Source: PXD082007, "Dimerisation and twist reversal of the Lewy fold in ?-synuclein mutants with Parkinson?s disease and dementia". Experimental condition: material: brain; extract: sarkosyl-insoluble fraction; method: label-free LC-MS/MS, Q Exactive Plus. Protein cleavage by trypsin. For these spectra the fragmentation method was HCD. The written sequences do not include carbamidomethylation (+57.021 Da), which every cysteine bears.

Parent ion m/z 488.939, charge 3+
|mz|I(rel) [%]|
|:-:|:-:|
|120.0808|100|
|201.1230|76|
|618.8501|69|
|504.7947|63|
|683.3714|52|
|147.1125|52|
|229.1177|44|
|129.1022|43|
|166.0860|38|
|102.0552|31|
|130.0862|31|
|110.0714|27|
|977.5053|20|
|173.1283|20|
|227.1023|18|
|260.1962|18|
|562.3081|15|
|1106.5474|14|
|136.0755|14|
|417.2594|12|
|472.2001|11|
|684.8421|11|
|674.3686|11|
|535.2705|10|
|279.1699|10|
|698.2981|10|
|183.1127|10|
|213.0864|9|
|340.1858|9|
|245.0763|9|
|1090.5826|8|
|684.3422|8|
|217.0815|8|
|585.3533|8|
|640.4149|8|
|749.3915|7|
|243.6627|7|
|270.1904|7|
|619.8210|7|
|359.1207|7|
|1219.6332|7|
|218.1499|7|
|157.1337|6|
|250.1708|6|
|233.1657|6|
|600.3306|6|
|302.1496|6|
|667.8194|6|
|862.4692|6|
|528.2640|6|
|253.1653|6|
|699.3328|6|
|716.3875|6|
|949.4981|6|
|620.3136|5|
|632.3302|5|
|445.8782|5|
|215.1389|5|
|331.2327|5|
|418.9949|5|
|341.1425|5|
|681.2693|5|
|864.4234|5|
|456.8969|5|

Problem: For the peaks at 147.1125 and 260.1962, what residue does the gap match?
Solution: Spacing 113.0837 -> leucine or isoleucine (L/I), residue mass 113.0841.

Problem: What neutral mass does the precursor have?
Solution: 1463.795 Da, i.e. (m/z − 1.00728) × 3.

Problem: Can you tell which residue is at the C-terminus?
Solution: Lysine [K].

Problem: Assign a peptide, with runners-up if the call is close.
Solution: VELDSRYLSAALK
ID confidence: 99%

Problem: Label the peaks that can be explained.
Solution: 102.06 immonium E, 129.10 y1-H2O, 130.09 y1-NH3, 136.08 immonium Y, 147.11 y1, 201.12 a2, 229.12 b2, 260.20 y2, 331.23 y3, 504.79 y9^2+, 562.31 y10^2+, 618.85 y11^2+, 674.37 y12-H2O^2+, 683.37 y12^2+

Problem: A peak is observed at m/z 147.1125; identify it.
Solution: The peak at m/z 147.1125 comes from y1, that is, the last residue (K), charge 1+.

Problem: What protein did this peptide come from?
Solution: BAR/IMD domain-containing adapter protein 2 (BAIAP2, Q9UQB8), residues 109 to 121.

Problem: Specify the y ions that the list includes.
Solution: y1, y2, y3, y9, y10, y11 and y12.

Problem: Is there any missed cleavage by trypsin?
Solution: 1 altogether: after R6.